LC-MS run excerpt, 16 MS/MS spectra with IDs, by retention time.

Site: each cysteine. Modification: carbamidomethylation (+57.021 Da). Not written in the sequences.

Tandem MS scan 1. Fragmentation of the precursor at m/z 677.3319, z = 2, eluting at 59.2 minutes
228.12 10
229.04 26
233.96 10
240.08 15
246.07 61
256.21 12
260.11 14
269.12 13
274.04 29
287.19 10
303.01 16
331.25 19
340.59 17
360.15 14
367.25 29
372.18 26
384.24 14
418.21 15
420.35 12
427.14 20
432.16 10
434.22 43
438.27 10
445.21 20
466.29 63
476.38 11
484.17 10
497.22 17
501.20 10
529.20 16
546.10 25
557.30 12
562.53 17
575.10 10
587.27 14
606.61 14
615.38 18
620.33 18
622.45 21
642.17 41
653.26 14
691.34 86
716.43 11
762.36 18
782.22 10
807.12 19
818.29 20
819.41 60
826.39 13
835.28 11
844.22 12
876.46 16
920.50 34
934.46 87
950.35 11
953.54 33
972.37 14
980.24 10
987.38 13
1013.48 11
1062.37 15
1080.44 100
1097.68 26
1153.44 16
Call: CLCTGAATSTAIK (confidence 0.99)
Annotation:
- y11, 1080.44
- y7, 691.34
- a2, 246.07
- y9, 819.41
- b3, 434.22
- y10, 920.50
- b2, 274.04
- y3, 331.25
- y6, 620.33
- y8, 762.36
- y2, 260.11
- b8, 835.28
- y4, 432.16

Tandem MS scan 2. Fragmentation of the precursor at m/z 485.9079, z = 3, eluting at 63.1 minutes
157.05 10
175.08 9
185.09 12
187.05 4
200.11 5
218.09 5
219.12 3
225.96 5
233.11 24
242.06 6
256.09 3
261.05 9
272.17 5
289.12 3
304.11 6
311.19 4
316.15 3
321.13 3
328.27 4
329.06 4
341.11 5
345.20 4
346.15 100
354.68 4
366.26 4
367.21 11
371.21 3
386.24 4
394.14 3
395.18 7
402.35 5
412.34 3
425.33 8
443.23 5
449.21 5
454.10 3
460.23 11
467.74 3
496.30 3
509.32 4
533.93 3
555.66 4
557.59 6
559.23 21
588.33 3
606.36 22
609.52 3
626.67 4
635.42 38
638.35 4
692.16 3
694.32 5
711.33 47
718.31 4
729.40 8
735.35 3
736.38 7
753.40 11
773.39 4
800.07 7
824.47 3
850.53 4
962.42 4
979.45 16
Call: GEVHIVTNEMGNR (confidence 0.99)
Annotation:
- y3, 346.15
- y11++ or b6, 635.42
- y5, 606.36
- b9, 979.45
- y1-H2O, 157.05
- y1, 175.08
- b7, 736.38
- b8, 850.53
- b2, 187.05
- y2, 289.12

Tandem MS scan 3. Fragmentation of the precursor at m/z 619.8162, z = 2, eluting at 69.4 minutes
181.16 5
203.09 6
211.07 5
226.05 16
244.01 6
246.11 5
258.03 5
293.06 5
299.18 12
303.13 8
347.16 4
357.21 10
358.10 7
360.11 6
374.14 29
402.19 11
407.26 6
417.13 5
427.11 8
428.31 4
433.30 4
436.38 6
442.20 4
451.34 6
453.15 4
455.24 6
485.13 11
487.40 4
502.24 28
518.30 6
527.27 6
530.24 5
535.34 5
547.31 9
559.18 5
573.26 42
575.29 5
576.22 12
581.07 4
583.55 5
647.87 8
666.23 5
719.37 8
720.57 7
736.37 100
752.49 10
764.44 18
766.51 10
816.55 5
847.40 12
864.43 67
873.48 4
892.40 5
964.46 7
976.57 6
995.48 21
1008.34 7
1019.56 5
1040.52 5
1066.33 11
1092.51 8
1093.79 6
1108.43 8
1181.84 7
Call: ATAMQYAQAGVK (confidence 0.99)
Annotation:
- y7, 736.37
- y8, 864.43
- y6, 573.26
- y4, 374.14
- y5, 502.24
- y9, 995.48
- b3-H2O, 226.05
- y8-NH3 or b8-H2O, 847.40
- b5-H2O, 485.13
- y10, 1066.33
- y4-NH3 or b4-H2O, 357.21
- y7-NH3 or b7-H2O, 719.37
- y3, 303.13
- b11, 1092.51
- b3, 244.01
- b6, 666.23
- y2, 246.11
- a4, 347.16

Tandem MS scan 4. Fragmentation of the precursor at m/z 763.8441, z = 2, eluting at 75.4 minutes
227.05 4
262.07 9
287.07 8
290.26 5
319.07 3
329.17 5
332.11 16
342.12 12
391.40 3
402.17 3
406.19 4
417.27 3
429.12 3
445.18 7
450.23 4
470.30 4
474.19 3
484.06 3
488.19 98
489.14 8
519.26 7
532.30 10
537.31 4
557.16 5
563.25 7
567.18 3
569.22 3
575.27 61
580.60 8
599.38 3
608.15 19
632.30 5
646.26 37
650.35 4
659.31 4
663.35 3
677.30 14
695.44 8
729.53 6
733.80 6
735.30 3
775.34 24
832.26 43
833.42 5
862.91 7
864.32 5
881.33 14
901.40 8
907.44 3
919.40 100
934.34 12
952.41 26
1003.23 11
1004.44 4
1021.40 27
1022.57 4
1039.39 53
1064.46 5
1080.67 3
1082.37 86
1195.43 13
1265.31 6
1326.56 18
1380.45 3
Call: AEMLYSGEASPEDK (confidence 0.99)
Annotation:
- y9, 919.40
- y4, 488.19
- y10, 1082.37
- y5, 575.27
- b10, 1039.39
- y8, 832.26
- y6, 646.26
- b10-H2O, 1021.40
- b9, 952.41
- y7, 775.34
- b5, 608.15
- y12, 1326.56
- b3, 332.11
- b8, 881.33
- b6-H2O, 677.30
- y11, 1195.43
- b9-H2O, 934.34
- y2, 262.07
- y9-H2O, 901.40
- y4 isotope, 489.14
- b4, 445.18
- y10-H2O, 1064.46
- y8 isotope, 833.42
- y5-H2O, 557.16
- b8-NH3, 864.32
- b10-H2O isotope, 1022.57
- a4, 417.27
- b7-NH3, 735.30
- b13, 1380.45

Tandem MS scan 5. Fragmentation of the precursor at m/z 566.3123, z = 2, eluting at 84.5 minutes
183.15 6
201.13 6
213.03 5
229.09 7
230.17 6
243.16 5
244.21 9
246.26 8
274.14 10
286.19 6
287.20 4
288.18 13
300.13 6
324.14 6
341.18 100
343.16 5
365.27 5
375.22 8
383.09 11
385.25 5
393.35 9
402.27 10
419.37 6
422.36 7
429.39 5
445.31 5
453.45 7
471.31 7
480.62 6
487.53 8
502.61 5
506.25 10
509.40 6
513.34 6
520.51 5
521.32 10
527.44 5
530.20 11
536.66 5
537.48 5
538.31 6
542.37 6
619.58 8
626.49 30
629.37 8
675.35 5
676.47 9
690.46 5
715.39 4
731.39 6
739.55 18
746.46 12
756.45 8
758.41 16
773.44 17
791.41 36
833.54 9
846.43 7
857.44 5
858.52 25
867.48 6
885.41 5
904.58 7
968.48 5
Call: YTQLGIDPPK (confidence 0.99)
Annotation:
- y3, 341.18
- b7, 791.41
- y6, 626.49
- y7, 739.55
- b7-H2O, 773.44
- b4, 506.25
- y2, 244.21
- b6, 676.47
- b3, 393.35
- b3-H2O, 375.22
- y8, 867.48
- a3, 365.27

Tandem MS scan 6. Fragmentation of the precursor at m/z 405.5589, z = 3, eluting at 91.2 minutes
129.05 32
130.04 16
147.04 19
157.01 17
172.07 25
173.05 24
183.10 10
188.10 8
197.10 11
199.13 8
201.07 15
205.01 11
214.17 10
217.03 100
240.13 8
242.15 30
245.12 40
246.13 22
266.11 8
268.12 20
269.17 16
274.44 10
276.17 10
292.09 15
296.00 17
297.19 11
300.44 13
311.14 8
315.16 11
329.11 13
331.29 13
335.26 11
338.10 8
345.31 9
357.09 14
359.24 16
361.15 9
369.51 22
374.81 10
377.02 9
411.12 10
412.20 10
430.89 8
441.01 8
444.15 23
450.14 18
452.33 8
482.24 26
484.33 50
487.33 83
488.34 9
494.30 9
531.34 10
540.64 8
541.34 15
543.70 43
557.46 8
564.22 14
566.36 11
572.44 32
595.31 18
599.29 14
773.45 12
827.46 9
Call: AGISLNEHFVK (confidence 0.99)
Annotation:
- y8++, 487.33
- y9++, 543.70
- y10++, 572.44
- b2, 129.05
- b3, 242.15
- y1, 147.04
- b4, 329.11
- y6, 773.45
- a3, 214.17
- y4++, 266.11
- b4-H2O, 311.14

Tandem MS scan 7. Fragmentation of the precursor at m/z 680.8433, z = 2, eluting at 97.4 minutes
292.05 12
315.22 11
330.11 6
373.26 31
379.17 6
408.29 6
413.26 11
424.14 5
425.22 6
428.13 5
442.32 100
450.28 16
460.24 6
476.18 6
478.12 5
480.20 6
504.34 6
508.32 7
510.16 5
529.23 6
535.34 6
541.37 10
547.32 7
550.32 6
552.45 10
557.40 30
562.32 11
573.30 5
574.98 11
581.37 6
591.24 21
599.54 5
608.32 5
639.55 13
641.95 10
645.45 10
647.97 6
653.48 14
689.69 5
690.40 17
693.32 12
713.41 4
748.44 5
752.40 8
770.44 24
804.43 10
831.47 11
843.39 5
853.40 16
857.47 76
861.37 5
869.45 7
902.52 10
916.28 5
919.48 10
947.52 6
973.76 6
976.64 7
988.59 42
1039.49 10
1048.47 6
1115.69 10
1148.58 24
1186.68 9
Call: VICMSVNDPVAR (confidence 0.99)
Annotation:
- y4, 442.32
- y8, 857.47
- y9, 988.59
- b3, 373.26
- y5, 557.40
- y7, 770.44
- y10, 1148.58
- b5, 591.24
- b6, 690.40
- y6-H2O, 653.48
- y10++, 574.98
- b7, 804.43
- b8, 919.48
- b8-NH3, 902.52
- b10, 1115.69
- b11, 1186.68
- y7-H2O, 752.40
- y4-NH3, 425.22
- b4, 504.34
- b5-H2O, 573.30

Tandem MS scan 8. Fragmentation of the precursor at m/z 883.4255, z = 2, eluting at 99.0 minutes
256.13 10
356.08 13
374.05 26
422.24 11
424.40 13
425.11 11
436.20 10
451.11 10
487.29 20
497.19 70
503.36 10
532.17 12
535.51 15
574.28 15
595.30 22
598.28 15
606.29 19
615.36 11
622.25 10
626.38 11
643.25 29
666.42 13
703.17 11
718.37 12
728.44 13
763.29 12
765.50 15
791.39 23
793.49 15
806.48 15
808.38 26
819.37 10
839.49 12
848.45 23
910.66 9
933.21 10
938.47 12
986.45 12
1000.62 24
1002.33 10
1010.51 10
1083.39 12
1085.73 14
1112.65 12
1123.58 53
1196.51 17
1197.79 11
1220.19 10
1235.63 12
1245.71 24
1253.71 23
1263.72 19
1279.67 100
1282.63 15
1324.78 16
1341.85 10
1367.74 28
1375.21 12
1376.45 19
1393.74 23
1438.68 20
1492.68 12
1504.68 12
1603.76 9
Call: CNVIGVNNNDYQISR (confidence 0.90)
Annotation:
- y11, 1279.67
- y9, 1123.58
- b6, 643.25
- b3, 374.05
- b11-H2O, 1245.71
- b4, 487.29
- b11, 1263.72
- b3-H2O, 356.08
- y5, 666.42
- b13, 1504.68
- a6, 615.36
- b6-NH3, 626.38
- y4, 503.36

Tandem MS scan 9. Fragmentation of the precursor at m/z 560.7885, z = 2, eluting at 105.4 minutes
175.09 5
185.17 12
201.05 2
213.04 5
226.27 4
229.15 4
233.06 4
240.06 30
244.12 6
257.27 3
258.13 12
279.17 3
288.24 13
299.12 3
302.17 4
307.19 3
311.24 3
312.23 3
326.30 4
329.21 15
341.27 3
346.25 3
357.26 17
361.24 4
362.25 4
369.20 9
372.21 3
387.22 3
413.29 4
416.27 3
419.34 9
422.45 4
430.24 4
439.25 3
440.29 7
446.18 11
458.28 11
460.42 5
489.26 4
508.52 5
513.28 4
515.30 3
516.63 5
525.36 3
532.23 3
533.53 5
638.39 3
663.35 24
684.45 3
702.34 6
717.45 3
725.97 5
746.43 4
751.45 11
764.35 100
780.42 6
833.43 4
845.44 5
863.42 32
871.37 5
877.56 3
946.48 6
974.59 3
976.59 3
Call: GSLVTDEMLR (confidence 0.99)
Annotation:
- y6, 764.35
- y7, 863.42
- b3-H2O, 240.06
- y5, 663.35
- b4, 357.26
- a4, 329.21
- y2, 288.24
- b3, 258.13
- b5, 458.28
- y3, 419.34
- b5-H2O, 440.29
- b7, 702.34
- b9, 946.48
- y7-H2O, 845.44
- y1, 175.09
- b8, 833.43
- y6-H2O, 746.43
- a5, 430.24
- y8, 976.59

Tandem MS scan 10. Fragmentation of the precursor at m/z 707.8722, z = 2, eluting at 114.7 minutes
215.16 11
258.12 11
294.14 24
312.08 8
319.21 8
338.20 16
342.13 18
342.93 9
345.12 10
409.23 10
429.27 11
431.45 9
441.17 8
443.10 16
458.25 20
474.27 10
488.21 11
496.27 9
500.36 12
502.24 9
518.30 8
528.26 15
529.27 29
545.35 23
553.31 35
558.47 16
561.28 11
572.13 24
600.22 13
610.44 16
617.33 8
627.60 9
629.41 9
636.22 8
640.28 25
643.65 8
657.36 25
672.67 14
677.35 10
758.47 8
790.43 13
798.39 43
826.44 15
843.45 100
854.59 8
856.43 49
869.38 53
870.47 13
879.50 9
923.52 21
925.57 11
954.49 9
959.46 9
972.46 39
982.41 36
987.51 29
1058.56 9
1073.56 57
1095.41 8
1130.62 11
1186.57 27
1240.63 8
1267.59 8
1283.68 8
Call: MPLTEGEQAGLLR (confidence 0.99)
Annotation:
- y8, 843.45
- y10, 1073.56
- b8-NH3, 869.38
- y9, 972.46
- y5, 529.27
- y11, 1186.57
- y6, 657.36
- b5, 572.13
- y4, 458.25
- b3, 342.13
- b4, 443.10
- y8-NH3, 826.44
- b8-NH3 isotope, 870.47
- y9-H2O, 954.49
- b7, 758.47
- b12, 1240.63
- y12, 1283.68

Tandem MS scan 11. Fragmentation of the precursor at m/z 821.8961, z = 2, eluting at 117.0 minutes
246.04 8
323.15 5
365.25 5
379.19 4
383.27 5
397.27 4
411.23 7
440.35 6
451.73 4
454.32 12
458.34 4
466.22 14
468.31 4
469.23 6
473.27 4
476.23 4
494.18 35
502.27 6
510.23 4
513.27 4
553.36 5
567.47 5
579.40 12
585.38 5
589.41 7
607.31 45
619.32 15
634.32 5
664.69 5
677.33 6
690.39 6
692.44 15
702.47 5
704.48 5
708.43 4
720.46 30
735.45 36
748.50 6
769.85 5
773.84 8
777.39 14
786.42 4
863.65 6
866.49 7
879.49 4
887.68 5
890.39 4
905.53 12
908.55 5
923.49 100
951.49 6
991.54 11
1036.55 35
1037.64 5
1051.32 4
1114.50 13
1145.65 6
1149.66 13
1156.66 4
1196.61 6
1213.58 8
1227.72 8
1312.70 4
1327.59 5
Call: [Gln->pyro-Glu]-QMGGHLIGMTSATEAR (confidence 0.99)
Annotation:
- y9, 923.49
- b6, 607.31
- y7, 735.45
- y10, 1036.55
- b5, 494.18
- b7, 720.46
- a7, 692.44
- b8, 777.39
- a5, 466.22
- y11, 1149.66
- y9-H2O, 905.53
- a6, 579.40
- b10-H2O, 991.54
- y8, 866.49
- b6-H2O, 589.41
- y10 isotope, 1037.64
- y6, 634.32
- b7-H2O, 702.47
- b9, 908.55
- y4-H2O, 458.34
- b9-H2O, 890.39

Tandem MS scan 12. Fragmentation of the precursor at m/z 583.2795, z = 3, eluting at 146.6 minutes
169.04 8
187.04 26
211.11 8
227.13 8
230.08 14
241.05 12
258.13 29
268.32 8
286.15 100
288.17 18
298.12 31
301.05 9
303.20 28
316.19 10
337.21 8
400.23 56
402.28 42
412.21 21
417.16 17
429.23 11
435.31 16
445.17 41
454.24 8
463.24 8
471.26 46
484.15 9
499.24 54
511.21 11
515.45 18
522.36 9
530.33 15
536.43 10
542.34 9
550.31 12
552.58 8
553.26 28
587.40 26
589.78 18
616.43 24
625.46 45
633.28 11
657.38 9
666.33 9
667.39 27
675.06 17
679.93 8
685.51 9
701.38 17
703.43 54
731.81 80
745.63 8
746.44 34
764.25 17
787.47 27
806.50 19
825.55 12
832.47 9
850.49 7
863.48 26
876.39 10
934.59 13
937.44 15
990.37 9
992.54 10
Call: VWNVAGECMHEFLR (confidence 0.99)
Annotation:
- b2, 286.15
- y12++, 731.81
- b3, 400.23
- b4, 499.24
- y10++, 625.46
- a2, 258.13
- b13++, 787.47
- y9++, 589.78
- y2, 288.17
- b9-H2O++, 515.45
- y5, 701.38
- y11++, 675.06
- y3, 435.31
- y7, 992.54
- b11++, 657.38
- y6, 832.47
- b2-H2O, 268.32

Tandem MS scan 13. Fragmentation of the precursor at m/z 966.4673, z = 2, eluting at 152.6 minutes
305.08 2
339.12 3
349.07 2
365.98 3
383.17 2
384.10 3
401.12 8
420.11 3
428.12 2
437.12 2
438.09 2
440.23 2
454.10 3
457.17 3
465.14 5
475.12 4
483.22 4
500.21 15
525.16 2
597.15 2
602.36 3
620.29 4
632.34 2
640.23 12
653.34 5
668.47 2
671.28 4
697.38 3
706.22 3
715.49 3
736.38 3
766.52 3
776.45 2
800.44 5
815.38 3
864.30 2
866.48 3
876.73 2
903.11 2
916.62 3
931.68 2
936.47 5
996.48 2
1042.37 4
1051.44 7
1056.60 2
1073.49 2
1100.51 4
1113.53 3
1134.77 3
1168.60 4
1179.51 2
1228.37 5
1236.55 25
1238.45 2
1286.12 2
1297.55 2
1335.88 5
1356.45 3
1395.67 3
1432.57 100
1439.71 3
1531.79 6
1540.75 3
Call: DNGNVPVGQDAETMLLMK (confidence 0.99)
Annotation:
- y13, 1432.57
- y11, 1236.55
- b5, 500.21
- b4, 401.12
- y9, 1051.44
- y14, 1531.79
- y8, 936.47
- b5-NH3, 483.22
- y14++, 766.52
- b4-NH3, 384.10
- b9-NH3, 864.30
- b4-H2O, 383.17
- b10, 996.48
- b6, 597.15
- b13, 1297.55

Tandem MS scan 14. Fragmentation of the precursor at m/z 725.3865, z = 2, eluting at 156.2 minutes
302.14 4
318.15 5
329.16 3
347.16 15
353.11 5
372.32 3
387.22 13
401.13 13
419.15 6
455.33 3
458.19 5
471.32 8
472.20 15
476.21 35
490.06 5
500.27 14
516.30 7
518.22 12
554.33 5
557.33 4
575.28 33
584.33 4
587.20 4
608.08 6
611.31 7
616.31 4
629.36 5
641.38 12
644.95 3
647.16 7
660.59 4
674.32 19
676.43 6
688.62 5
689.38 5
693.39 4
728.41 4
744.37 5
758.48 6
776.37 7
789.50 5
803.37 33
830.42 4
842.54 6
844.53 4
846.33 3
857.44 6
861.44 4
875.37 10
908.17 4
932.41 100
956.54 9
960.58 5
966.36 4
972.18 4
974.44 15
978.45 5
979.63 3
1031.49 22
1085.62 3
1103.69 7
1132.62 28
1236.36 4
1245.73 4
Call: FGITVEEVVETAR (confidence 0.99)
Annotation:
- y8, 932.41
- y4, 476.21
- y5, 575.28
- y7, 803.37
- y10, 1132.62
- y9, 1031.49
- y6, 674.32
- y3, 347.16
- b9, 974.44
- b5-H2O, 500.27
- b4-H2O, 401.13
- b5, 518.22
- b8, 875.37
- b9-H2O, 956.54
- b7, 776.37
- y9++, 516.30
- b8-H2O, 857.44
- b4, 419.15
- b6-H2O, 629.36
- b3, 318.15
- y4-H2O, 458.19
- y11, 1245.73
- y5-H2O, 557.33
- y3-H2O, 329.16

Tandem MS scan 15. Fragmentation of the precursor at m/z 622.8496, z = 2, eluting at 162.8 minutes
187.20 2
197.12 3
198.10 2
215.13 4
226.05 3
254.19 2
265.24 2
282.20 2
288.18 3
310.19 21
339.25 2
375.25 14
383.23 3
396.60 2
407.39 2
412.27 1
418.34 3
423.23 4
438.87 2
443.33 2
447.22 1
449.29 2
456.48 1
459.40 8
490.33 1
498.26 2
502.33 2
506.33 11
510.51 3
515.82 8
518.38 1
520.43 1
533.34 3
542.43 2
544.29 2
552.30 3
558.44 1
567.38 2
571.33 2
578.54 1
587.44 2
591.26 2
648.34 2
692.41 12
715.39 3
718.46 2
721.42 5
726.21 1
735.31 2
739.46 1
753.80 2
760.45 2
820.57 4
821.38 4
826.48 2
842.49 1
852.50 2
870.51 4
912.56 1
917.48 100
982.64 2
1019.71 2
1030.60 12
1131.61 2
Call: LTLPQWMSIR (confidence 0.99)
Annotation:
- y7, 917.48
- b3-H2O, 310.19
- y3, 375.25
- y5, 692.41
- y8, 1030.60
- y4, 506.33
- y7++, 459.40
- y8++, 515.82
- b6-H2O, 721.42
- b2, 215.13
- y6, 820.57
- b7, 870.51
- b2-H2O, 197.12
- y2, 288.18
- b7-H2O, 852.50
- b4-H2O, 407.39

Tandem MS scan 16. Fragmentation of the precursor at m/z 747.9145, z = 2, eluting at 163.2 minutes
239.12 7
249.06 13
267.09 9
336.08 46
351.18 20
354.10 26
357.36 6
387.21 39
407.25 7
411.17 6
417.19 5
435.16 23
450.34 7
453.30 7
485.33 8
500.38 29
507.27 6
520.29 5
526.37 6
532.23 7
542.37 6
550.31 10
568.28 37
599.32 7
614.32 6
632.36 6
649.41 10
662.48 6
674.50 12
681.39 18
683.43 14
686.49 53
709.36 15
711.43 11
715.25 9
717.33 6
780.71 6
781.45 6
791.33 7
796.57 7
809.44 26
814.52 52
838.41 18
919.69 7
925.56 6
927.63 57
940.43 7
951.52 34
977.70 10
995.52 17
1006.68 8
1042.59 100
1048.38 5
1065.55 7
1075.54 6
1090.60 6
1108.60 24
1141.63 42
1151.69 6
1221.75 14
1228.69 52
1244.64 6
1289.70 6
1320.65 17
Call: [Acetyl]-SHSVDLQWILVR (confidence 0.99)
Annotation:
- y8, 1042.59
- y7, 927.63
- y5, 686.49
- y6, 814.52
- y10, 1228.69
- b3-H2O, 336.08
- y9, 1141.63
- y3, 387.21
- b5, 568.28
- y4, 500.38
- b3, 354.10
- b7, 809.44
- b9, 1108.60
- b4-H2O, 435.16
- b6, 681.39
- b11, 1320.65
- b8, 995.52
- b10, 1221.75
- y11++, 683.43
- b2-H2O, 249.06
- y11-H2O++, 674.50
- b5-H2O, 550.31
- b2, 267.09
- a2, 239.12
- b4, 453.30
- y6-H2O, 796.57
- b7-H2O, 791.33
- b9-H2O, 1090.60
- a7, 781.45

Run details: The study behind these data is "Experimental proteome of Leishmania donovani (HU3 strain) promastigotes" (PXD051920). Sample species: Leishmania donovani. Protein cleavage by trypsin. Source instrument: LTQ Orbitrap Velos. MS2 resolution: low (0.5 m/z tolerance).